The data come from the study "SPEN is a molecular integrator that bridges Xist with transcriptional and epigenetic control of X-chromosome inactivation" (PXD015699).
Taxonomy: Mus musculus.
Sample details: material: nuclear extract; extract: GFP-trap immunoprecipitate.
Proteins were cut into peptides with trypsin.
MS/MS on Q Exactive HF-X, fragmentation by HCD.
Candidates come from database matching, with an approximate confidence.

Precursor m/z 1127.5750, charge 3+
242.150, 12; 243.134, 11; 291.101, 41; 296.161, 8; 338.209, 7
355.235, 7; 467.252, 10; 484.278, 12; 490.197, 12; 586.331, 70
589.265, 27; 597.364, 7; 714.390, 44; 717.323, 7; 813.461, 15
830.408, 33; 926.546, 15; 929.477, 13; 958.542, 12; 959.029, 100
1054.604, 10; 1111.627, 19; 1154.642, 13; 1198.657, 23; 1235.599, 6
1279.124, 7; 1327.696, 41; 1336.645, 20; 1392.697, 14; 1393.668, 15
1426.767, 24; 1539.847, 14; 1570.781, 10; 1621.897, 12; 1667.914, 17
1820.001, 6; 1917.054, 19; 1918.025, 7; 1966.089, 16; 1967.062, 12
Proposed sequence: QILEILNSTGVEYETFDILEDEEVRQGLK
ID confidence: 0.90
Mods: none
Monoisotopic mass: 3379.7035 Da
Precursor error: -0.1 ppm
Matched intensity: 12%
Bond coverage: 7 of 28
Source protein: Glutaredoxin-3 (Glrx3, Q9CQM9)
Precursor neutral mass: 3379.703 Da
Labelled peaks:
  242.150 b(2)+
  338.209 b(3)-NH3+
  355.235 b(3)+
  467.252 b(4)-NH3+
  484.278 b(4)+
  597.364 b(5)+
  958.542 y(8)+
  1235.599 y(21)++
  1279.124 y(22)++
  1392.697 y(24)++